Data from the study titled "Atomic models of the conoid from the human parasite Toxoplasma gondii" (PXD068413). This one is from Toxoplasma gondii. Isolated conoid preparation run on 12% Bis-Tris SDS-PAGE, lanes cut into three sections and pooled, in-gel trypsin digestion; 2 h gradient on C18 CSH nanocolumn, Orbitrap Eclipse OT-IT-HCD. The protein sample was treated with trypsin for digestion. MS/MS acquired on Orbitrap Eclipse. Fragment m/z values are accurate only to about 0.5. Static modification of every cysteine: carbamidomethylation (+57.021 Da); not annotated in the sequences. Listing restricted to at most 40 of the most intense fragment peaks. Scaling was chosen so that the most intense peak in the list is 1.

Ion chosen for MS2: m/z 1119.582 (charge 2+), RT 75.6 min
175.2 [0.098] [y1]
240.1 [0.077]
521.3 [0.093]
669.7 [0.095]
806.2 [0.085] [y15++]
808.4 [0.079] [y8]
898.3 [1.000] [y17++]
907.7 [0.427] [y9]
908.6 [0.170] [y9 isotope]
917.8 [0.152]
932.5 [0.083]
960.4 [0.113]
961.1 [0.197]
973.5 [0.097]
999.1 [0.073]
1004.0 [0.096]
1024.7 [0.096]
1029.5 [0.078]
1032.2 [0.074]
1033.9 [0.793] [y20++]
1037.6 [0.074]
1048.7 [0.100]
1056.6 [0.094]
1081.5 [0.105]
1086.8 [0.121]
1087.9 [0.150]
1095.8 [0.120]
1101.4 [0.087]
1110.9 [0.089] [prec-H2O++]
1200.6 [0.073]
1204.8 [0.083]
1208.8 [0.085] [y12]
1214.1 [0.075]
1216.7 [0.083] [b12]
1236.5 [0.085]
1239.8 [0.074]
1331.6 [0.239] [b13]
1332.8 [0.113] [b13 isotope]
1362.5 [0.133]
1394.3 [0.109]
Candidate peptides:
- GDVGDSPVFRGEDVPGPVAVLR [0.90]
Modified residues: none | Chemical formula: C98H156N28O32 | From protein: Cyclic nucleotide-binding domain-containing protein (TGME49_219070, S8EN17) | Protein positions: 165-186 | Measured neutral mass: 2237.149 Da | Stretches of unproven order: G1-D2, V3-D5, S6-P7, V8-R10, G11-E12, P15-L21